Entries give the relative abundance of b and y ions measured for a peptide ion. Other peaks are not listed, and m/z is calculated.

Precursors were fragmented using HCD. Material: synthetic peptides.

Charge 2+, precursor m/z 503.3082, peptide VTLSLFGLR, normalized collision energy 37
175.1190 0.21 = y1+
201.1234 0.38 = b2+
288.2030 0.02 = y2+
314.2074 0.03 = b3+
345.2245 0.16 = y3+
401.2395 0.02 = b4+
492.2929 0.40 = y4+
605.3770 0.29 = y5+
692.4090 1.00 = y6+
805.4930 0.82 = y7+
906.5407 0.32 = y8+

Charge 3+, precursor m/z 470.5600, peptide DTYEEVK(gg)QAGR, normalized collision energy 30
175.1190 0.14 = y1+
217.0819 0.35 = b2+
232.1404 0.35 = y2+
303.1775 0.69 = y3+
337.1906 0.31 = y5++
380.1452 0.03 = b3+
386.7249 0.22 = y6++
431.2361 1.00 = y4+
451.2462 0.13 = y7++
509.1878 0.06 = b4+
515.7675 0.11 = y8++
597.2991 0.28 = y9++
638.2304 0.09 = b5+
647.8229 0.08 = y10++
673.3740 0.46 = y5+
772.4424 0.26 = y6+
901.4850 0.33 = y7+
1030.5276 0.06 = y8+

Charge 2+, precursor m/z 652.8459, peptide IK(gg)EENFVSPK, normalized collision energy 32
147.1128 0.11 = y1+
244.1656 0.58 = y2+
331.1976 0.56 = y3+
356.2292 0.06 = b2+
430.2660 0.08 = y4+
485.2718 0.06 = b3+
531.2667 0.02 = b8++
577.3344 0.08 = y5+
596.3038 0.44 = y9++
614.3144 0.02 = b4+
691.3774 0.12 = y6+
728.3574 0.05 = b5+
820.4199 0.28 = y7+
875.4258 0.08 = b6+
949.4625 1.00 = y8+
974.4942 0.06 = b7+
1061.5262 0.06 = b8+
1191.6005 0.19 = y9+